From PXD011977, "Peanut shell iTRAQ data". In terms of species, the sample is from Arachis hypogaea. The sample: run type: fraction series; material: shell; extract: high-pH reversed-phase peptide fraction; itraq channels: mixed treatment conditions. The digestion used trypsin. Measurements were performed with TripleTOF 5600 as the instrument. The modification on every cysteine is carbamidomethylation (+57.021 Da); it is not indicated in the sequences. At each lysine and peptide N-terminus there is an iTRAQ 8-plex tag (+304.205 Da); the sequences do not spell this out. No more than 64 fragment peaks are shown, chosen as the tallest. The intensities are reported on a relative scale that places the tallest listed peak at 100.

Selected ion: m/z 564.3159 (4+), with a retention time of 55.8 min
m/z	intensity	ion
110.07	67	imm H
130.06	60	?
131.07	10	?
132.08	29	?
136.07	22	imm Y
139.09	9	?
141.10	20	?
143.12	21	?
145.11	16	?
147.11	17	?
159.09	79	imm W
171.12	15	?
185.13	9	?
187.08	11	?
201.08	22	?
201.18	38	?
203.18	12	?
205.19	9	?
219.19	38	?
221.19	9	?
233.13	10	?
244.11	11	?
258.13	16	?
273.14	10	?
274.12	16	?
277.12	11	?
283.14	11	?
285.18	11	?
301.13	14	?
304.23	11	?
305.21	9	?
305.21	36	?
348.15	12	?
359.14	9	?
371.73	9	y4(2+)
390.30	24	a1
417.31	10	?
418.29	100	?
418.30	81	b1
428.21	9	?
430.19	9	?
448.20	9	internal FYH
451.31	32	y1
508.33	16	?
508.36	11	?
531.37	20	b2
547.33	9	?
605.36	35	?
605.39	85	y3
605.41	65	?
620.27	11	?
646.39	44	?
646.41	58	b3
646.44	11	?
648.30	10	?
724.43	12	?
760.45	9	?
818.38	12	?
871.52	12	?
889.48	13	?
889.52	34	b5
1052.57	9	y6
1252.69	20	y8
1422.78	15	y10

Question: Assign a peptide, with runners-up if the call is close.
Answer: LIDWGLAEFYHPGK (very high, 99%)

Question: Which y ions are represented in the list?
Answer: y1, y3, y4, y6, y8 and y10.

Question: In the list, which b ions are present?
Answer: b1, b2, b3 and b5.

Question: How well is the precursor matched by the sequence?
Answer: The m/z should be 564.3175 in theory, so the error is -2.8 ppm.